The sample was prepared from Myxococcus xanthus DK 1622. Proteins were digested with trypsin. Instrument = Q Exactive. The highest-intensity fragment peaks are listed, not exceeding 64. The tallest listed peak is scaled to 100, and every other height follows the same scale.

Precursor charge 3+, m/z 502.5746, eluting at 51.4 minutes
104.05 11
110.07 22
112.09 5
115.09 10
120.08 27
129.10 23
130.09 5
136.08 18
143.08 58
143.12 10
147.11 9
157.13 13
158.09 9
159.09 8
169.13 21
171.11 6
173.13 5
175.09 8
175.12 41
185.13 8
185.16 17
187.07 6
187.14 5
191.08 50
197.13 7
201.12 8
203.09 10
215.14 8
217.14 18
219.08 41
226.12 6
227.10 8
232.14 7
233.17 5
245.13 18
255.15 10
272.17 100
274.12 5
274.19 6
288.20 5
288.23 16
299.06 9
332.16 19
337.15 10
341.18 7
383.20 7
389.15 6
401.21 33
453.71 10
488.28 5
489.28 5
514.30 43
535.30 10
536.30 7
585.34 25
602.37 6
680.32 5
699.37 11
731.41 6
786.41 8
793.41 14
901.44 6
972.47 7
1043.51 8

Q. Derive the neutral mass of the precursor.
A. Computed: 1504.702 Da. Method: (m/z − 1.00728) × 3.

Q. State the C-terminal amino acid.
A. Residue: arginine (R).

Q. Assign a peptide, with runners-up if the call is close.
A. SMLMAADSNAIEPR (confidence 0.99)

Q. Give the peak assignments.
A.
- 104.05: imm(M)
- 112.09: imm(R-NH3)
- 115.09: int. AA-CO
- 143.08: int. AA
- 157.13: int. AI-CO
- 158.09: y_1-NH3
- 175.09: int. MA-CO
- 175.12: y_1
- 185.13: int. AI
- 187.07: int. AD
- 191.08: a_2
- 203.09: int. MA
- 217.14: int. ML-CO
- 219.08: b_2
- 227.10: int. EP
- 245.13: int. ML
- 255.15: y_2-NH3
- 272.17: y_2
- 274.12: int. MAA
- 332.16: b_3
- 383.20: y_3-H2O
- 389.15: int. MAAD
- 401.21: y_3
- 514.30: y_4
- 585.34: y_5
- 699.37: y_6
- 786.41: y_7
- 901.44: y_8
- 972.47: y_9
- 1043.51: y_10

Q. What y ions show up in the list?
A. y1, y2, y3, y4, y5, y6, y7, y8, y9 and y10.